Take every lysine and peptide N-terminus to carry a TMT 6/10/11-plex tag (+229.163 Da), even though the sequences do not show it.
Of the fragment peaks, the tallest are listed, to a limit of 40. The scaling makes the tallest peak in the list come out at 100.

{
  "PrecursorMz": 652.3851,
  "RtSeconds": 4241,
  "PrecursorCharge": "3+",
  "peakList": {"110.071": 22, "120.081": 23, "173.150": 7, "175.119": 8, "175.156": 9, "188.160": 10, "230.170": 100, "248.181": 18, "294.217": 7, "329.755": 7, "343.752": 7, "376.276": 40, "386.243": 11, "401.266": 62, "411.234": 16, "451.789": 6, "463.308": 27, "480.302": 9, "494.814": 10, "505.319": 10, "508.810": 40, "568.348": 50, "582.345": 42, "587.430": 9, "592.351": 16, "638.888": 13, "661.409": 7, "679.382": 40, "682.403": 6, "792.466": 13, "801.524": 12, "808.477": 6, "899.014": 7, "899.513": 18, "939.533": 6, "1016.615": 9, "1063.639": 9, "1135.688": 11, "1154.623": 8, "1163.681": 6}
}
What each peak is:
| m/z | ion |
|---|---|
| 376.276 | y1 |
| 463.308 | y2 |
| 592.351 | y3 |
| 679.382 | y4 |
| 792.466 | y5 |
| 939.533 | y6 |
| 1154.623 | y9 |
| 587.430 | b1 |
| 294.217 | b1^2 |
| 343.752 | b2^2 |
| 801.524 | b3 |
| 401.266 | b3^2 |
| 451.789 | b4^2 |
| 480.302 | b5^2 |
| 1016.615 | b6 |
| 508.810 | b6^2 |
| 1163.681 | b7 |
| 582.345 | b7^2 |
| 638.888 | b8^2 |
| 682.403 | b9^2 |
| 1135.688 | a7 |
| 120.081 | immonium F |
| 230.170 | intact tag |
Top candidate: KVDTGGFLSESK [99%]
Modifications: only the fixed ones
Calculated mass: 1954.1344 Da
Error: -0.5 ppm
Matched intensity: 70%
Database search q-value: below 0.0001
From protein: Myb-related protein B (MYBL2, P10244)
Species: Homo sapiens
Residues the ladder does not order: none

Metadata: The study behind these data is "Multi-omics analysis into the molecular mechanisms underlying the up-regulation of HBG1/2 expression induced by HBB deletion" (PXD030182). Organism: Homo sapiens. Sample conditions: strain: HUDEP2; material: cells; mixed conditions: wild type and HBB knockout. Digest: trypsin. Setup: LTQ Orbitrap, HCD.